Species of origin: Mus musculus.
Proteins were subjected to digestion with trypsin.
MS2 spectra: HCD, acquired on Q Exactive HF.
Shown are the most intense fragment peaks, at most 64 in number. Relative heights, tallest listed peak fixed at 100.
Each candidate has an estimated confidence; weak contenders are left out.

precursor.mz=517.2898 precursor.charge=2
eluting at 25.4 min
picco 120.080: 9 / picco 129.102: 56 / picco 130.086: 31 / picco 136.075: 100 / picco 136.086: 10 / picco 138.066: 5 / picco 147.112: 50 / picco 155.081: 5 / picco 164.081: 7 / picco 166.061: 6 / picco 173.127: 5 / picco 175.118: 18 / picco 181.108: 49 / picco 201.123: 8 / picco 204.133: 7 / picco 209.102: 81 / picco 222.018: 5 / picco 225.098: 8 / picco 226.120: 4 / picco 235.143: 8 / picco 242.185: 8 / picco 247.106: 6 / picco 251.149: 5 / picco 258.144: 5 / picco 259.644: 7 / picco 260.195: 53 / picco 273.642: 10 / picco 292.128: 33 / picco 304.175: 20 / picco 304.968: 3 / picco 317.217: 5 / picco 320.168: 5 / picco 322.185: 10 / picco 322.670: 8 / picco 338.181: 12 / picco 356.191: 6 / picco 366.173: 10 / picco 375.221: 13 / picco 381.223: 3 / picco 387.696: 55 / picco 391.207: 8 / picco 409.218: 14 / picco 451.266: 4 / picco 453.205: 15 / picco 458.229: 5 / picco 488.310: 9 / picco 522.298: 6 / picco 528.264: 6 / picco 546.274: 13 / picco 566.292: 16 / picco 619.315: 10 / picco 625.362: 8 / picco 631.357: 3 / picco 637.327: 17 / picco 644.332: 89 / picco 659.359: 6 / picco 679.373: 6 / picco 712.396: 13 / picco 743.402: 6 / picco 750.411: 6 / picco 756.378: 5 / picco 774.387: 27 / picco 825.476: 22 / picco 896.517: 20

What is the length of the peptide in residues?
9 residues in total.

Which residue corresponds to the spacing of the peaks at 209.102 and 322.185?
Here the gap is 113.083, a match for leucine or isoleucine (L/I) with its residue mass of 113.084.

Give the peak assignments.
| m/z | ion |
|---|---|
| 147.11 | y1 |
| 260.20 | y2 |
| 375.22 | y3 |
| 488.31 | y4 |
| 625.36 | y5 |
| 712.40 | y6 |
| 825.48 | y7 |
| 896.52 | y8 |
| 209.10 | b2 |
| 322.19 | b3 |
| 409.22 | b4 |
| 546.27 | b5 |
| 273.64 | b5²⁺ |
| 659.36 | b6 |
| 774.39 | b7 |
| 387.70 | b7²⁺ |
| 129.10 | y1-H2O |
| 130.09 | y1-NH3 |
| 242.19 | y2-H2O |
| 304.18 | b3-H2O |
| 391.21 | b4-H2O |
| 528.26 | b5-H2O |
| 756.38 | b7-H2O |
| 181.11 | a2 |
| 381.22 | a4 |
| 173.13 | int(LS-CO) |
| 201.12 | int(LS) |
| 225.10 | int(SH) |
| 251.15 | int(HL) |
| 320.17 | int(LSH-H2O) |
| 338.18 | int(LSH) |
| 366.17 | int(HLD) |
| 451.27 | int(LSHL) |
| 453.21 | int(SHLD) |

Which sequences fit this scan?
HALSHLDLK
Reliability: 99%
Lower-ranked matches: none